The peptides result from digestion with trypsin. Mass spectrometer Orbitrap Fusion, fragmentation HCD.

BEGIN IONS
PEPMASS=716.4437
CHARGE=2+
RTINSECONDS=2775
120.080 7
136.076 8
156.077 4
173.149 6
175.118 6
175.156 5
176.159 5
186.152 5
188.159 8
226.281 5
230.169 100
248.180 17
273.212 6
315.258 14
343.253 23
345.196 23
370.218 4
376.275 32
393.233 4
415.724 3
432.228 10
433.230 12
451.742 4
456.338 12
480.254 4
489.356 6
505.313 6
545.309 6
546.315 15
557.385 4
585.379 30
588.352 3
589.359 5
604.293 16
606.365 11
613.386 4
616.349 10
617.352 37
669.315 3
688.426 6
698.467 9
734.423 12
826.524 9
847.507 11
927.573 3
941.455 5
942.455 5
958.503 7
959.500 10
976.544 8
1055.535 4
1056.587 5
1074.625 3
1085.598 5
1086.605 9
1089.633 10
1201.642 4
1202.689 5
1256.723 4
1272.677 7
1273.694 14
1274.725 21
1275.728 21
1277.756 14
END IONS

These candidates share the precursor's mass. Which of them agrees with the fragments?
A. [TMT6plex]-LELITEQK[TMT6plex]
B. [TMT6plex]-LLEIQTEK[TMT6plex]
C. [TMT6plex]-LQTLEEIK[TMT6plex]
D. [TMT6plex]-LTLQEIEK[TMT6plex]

The peptide is [TMT6plex]-LLEIQTEK[TMT6plex] (B).

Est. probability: 0.99
Annotated peaks:
230.169 whole tag
315.258 a(1)
343.253 b(1)
376.275 y(1)
456.338 b(2)
505.313 y(2)
557.385 a(3)
585.379 b(3)
588.352 y(3)-H2O
606.365 y(3)
698.467 b(4)
734.423 y(4)
826.524 b(5)
847.507 y(5)
927.573 b(6)
976.544 y(6)
1089.633 y(7)